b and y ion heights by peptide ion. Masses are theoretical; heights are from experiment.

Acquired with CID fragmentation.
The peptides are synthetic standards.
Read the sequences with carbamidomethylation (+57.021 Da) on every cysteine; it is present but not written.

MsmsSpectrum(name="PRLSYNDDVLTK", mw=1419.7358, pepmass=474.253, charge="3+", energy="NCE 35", ions={147.113: (8, "y1"), 181.126: (1, "y3++"), 184.126: (1, "b3++"), 227.642: (7, "b4++"), 248.160: (26, "y2"), 254.161: (17, "b2"), 288.174: (2, "y5++"), 309.174: (11, "b5++"), 345.687: (8, "y6++"), 361.245: (75, "y3"), 366.195: (87, "b6++"), 367.245: (10, "b3"), 402.709: (30, "y7++"), 423.709: (71, "b7++"), 454.277: (45, "b4"), 460.313: (53, "y4"), 481.222: (39, "b8++"), 484.240: (7, "y8++"), 527.756: (1, "y9++"), 530.757: (27, "b9++"), 575.340: (70, "y5"), 584.298: (8, "y10++"), 587.299: (12, "b10++"), 617.341: (58, "b5"), 637.822: (10, "b11++"), 662.349: (4, "y11++"), 690.367: (100, "y6"), 731.383: (12, "b6"), 804.410: (37, "y7"), 846.410: (4, "b7"), 961.437: (6, "b8"), 967.473: (2, "y8"), 1054.505: (1, "y9"), 1060.506: (3, "b9"), 1173.590: (1, "b10")})

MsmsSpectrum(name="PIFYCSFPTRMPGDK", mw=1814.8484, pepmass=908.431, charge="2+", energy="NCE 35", ions={319.161: (2, "y3"), 358.213: (12, "b3"), 402.705: (1, "y7++"), 416.214: (30, "y4"), 521.276: (6, "b4"), 547.254: (9, "y5"), 568.282: (3, "y10++"), 635.308: (7, "b10++"), 648.297: (10, "y11++"), 681.307: (8, "b5"), 700.828: (10, "b11++"), 703.356: (14, "y6"), 729.829: (20, "y12++"), 749.354: (3, "b12++"), 768.339: (11, "b6"), 777.865: (17, "b13++"), 803.363: (100, "y13++"), 804.403: (14, "y7"), 835.379: (92, "b14++"), 859.905: (12, "y14++"), 901.456: (44, "y8"), 915.407: (6, "b7"), 1012.460: (3, "b8"), 1048.524: (28, "y9"), 1113.507: (4, "b9"), 1135.556: (39, "y10"), 1269.609: (23, "b10"), 1295.587: (31, "y11"), 1400.649: (65, "b11"), 1458.650: (21, "y12"), 1554.723: (1, "b13"), 1605.719: (13, "y13"), 1669.750: (15, "b14")})

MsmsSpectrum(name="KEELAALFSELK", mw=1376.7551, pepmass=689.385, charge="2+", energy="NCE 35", ions={258.145: (10, "b2"), 260.197: (25, "y2"), 368.716: (1, "y6++"), 378.219: (1, "b7++"), 387.187: (8, "b3"), 389.239: (4, "y3"), 404.234: (1, "y7++"), 476.271: (24, "y4"), 495.269: (1, "b9++"), 496.295: (3, "y9++"), 500.271: (14, "b4"), 559.790: (1, "b10++"), 560.816: (1, "y10++"), 571.309: (24, "b5"), 616.332: (2, "b11++"), 623.340: (50, "y5"), 625.337: (6, "y11++"), 642.346: (21, "b6"), 736.424: (44, "y6"), 755.430: (30, "b7"), 807.461: (79, "y7"), 878.498: (90, "y8"), 902.498: (20, "b8"), 989.530: (6, "b9"), 991.582: (47, "y9"), 1118.573: (47, "b10"), 1120.625: (78, "y10"), 1231.657: (32, "b11"), 1249.667: (100, "y11")})

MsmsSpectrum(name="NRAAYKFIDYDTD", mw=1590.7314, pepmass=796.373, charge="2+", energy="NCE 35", ions={235.092: (2, "y2"), 271.151: (3, "b2"), 342.188: (3, "b3"), 350.119: (2, "y3"), 352.696: (1, "b6++"), 413.226: (11, "b4"), 426.230: (4, "b7++"), 482.772: (7, "b8++"), 513.183: (7, "y4"), 540.285: (22, "b9++"), 576.289: (27, "b5"), 590.264: (6, "y9++"), 621.817: (16, "b10++"), 628.210: (5, "y5"), 661.301: (1, "y11++"), 679.330: (100, "b11++"), 704.384: (51, "b6"), 729.854: (31, "b12++"), 739.352: (8, "y12++"), 741.294: (7, "y6"), 851.452: (26, "b7"), 888.362: (9, "y7"), 964.536: (51, "b8"), 1016.457: (9, "y8"), 1079.563: (53, "b9"), 1179.520: (5, "y9"), 1242.627: (4, "b10"), 1250.558: (1, "y10"), 1321.595: (3, "y11"), 1357.654: (2, "b11")})

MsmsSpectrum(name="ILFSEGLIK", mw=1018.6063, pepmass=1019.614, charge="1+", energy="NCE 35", ions={373.281: (5, "y3"), 374.244: (4, "b3"), 430.302: (59, "y4"), 461.276: (7, "b4"), 559.345: (21, "y5"), 590.318: (5, "b5"), 646.377: (44, "y6"), 647.340: (76, "b6"), 760.424: (100, "b7"), 793.445: (62, "y7"), 873.508: (37, "b8"), 906.529: (12, "y8")})

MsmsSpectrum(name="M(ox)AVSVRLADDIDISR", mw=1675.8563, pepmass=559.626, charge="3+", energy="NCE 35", ions={175.119: (3, "y1"), 188.121: (1, "y3++"), 219.080: (13, "b2"), 262.151: (2, "y2"), 302.177: (1, "y5++"), 318.148: (22, "b3"), 330.679: (2, "b6++"), 375.235: (13, "y3"), 387.221: (6, "b7++"), 405.180: (3, "b4"), 417.204: (1, "y7++"), 422.739: (8, "b8++"), 452.722: (1, "y8++"), 480.253: (5, "b9++"), 490.262: (24, "y4"), 504.249: (2, "b5"), 509.264: (2, "y9++"), 587.315: (14, "y10++"), 594.308: (6, "b11++"), 603.346: (10, "y5"), 636.849: (18, "y11++"), 651.822: (7, "b12++"), 660.350: (2, "b6"), 680.365: (100, "y12++"), 708.364: (2, "b13++"), 718.373: (11, "y6"), 729.899: (74, "y13++"), 751.880: (1, "b14++"), 765.418: (24, "y14++"), 773.434: (2, "b7"), 833.400: (12, "y7"), 844.471: (2, "b8"), 904.437: (2, "y8"), 959.498: (1, "b9"), 1017.521: (1, "y9"), 1074.525: (2, "b10"), 1187.609: (1, "b11"), 1272.691: (1, "y11"), 1302.636: (1, "b12")})

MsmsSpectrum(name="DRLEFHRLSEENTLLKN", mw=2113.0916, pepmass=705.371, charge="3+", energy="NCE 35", ions={244.166: (2, "y4++"), 261.156: (3, "y2"), 272.135: (1, "b2"), 331.169: (1, "b5++"), 374.240: (2, "y3"), 385.219: (1, "b3"), 399.698: (1, "b6++"), 416.232: (1, "y7++"), 477.749: (1, "b7++"), 487.324: (1, "y4"), 514.262: (3, "b4"), 524.269: (1, "y9++"), 534.291: (2, "b8++"), 580.812: (2, "y10++"), 588.372: (2, "y5"), 642.328: (5, "b10++"), 658.862: (2, "y11++"), 661.330: (27, "b5"), 706.849: (1, "b11++"), 727.392: (2, "y12++"), 763.871: (3, "b12++"), 798.389: (2, "b6"), 800.926: (4, "y13++"), 814.395: (14, "b13++"), 831.457: (2, "y7"), 865.447: (1, "y14++"), 870.937: (49, "b14++"), 921.989: (2, "y15++"), 927.479: (100, "b15++"), 954.490: (1, "b7"), 960.500: (1, "y8"), 991.526: (8, "b16++"), 1047.532: (1, "y9"), 1067.574: (1, "b8"), 1154.607: (1, "b9"), 1160.616: (1, "y10"), 1283.649: (1, "b10"), 1316.717: (1, "y11"), 1453.776: (1, "y12"), 1627.782: (1, "b13")})

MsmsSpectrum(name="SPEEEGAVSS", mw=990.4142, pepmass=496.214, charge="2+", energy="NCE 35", ions={185.092: (1, "b2"), 193.082: (16, "y2"), 292.150: (3, "y3"), 314.135: (1, "b3"), 363.187: (1, "y4"), 420.209: (5, "y5"), 549.251: (2, "y6"), 572.220: (6, "b5"), 629.241: (2, "b6"), 678.294: (2, "y7"), 700.278: (18, "b7"), 799.347: (100, "b8"), 807.337: (2, "y8"), 886.379: (12, "b9")})

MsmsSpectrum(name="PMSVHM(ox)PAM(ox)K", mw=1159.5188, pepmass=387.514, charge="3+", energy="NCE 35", ions={147.113: (6, "y1"), 183.096: (1, "y3++"), 229.101: (13, "b2"), 231.623: (5, "y4++"), 276.634: (53, "b5++"), 294.148: (1, "y2"), 305.140: (30, "y5++"), 316.133: (9, "b3"), 350.151: (100, "b6++"), 373.670: (18, "y6++"), 415.201: (7, "b4"), 423.204: (5, "y7++"), 462.238: (75, "y4"), 466.720: (98, "y8++"), 507.714: (14, "b9++"), 532.240: (92, "y9++"), 552.260: (20, "b5"), 609.273: (13, "y5"), 699.295: (3, "b6"), 746.332: (1, "y6"), 867.385: (1, "b8")})

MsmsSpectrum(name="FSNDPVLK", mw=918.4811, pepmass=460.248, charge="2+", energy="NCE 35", ions={147.113: (8, "y1"), 235.108: (30, "b2"), 260.197: (15, "y2"), 286.176: (1, "y5++"), 343.198: (3, "y6++"), 349.151: (3, "b3"), 359.265: (2, "y3"), 386.714: (1, "y7++"), 456.318: (3, "y4"), 464.178: (1, "b4"), 561.230: (1, "b5"), 571.345: (15, "y5"), 660.299: (7, "b6"), 685.388: (100, "y6"), 772.420: (37, "y7"), 773.383: (32, "b7")})

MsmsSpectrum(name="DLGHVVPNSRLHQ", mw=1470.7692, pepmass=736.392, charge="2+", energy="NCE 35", ions={229.118: (1, "b2"), 284.135: (2, "y2"), 286.140: (1, "b3"), 311.171: (1, "b6++"), 397.219: (1, "y3"), 416.719: (1, "b8++"), 423.199: (16, "b4"), 426.228: (1, "y7++"), 460.235: (1, "b9++"), 475.762: (1, "y8++"), 522.267: (34, "b5"), 525.296: (1, "y9++"), 538.286: (1, "b10++"), 553.320: (1, "y4"), 593.826: (13, "y10++"), 621.336: (47, "b6"), 622.336: (18, "y11++"), 640.353: (2, "y5"), 663.357: (39, "b12++"), 678.878: (29, "y12++"), 718.388: (5, "b7"), 754.395: (2, "y6"), 832.431: (1, "b8"), 851.448: (100, "y7"), 919.463: (1, "b9"), 950.517: (53, "y8"), 1049.585: (19, "y9"), 1075.564: (2, "b10"), 1186.644: (1, "y10"), 1188.648: (6, "b11"), 1243.665: (1, "y11"), 1325.707: (2, "b12")})